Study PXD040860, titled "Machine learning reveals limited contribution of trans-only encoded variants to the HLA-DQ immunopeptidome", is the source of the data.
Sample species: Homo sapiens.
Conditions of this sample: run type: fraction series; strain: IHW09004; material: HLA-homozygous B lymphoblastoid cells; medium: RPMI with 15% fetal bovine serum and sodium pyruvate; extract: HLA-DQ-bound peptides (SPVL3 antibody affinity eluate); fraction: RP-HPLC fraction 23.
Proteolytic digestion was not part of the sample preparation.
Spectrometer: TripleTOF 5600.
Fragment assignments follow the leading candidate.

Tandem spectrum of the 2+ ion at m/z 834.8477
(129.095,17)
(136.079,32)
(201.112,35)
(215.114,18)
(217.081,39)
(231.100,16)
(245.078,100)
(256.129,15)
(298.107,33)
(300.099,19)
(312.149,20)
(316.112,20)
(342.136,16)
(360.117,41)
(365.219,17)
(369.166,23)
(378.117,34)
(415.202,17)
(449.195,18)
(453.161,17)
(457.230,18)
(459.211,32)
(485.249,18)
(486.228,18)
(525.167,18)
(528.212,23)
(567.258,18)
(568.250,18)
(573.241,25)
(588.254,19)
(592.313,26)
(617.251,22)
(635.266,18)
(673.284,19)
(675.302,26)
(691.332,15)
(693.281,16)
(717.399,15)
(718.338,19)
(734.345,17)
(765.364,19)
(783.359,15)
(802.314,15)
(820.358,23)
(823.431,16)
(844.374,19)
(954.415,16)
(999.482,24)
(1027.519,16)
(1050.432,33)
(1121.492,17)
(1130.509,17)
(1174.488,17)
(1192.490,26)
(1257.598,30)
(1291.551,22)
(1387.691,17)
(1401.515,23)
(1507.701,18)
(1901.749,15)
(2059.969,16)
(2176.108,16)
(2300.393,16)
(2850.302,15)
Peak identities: 245.078 = y2-H2O, 298.107 = b3-H2O, 316.112 = b3, 360.117 = y3-H2O, 378.117 = y3, 673.284 = b6, 802.314 = b7-H2O, 820.358 = b7, 1050.432 = b9, 1121.492 = b10, 1174.488 = b11-H2O, 1192.490 = b11, 1291.551 = b12
Sequence: EADLEDFTEAAVDED, 0.99
Monoisotopic mass: 1667.6686 Da
Precursor error: +7.3 ppm
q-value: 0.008
Source protein: Amyloid beta precursor like protein 2 (APLP2, Q06481)
Position in protein: 243-257
Taxon: Homo sapiens
Observed mass: 1667.681 Da
Order not shown by the fragments: E1-D3, L4-D6, T8-E9, D13-D15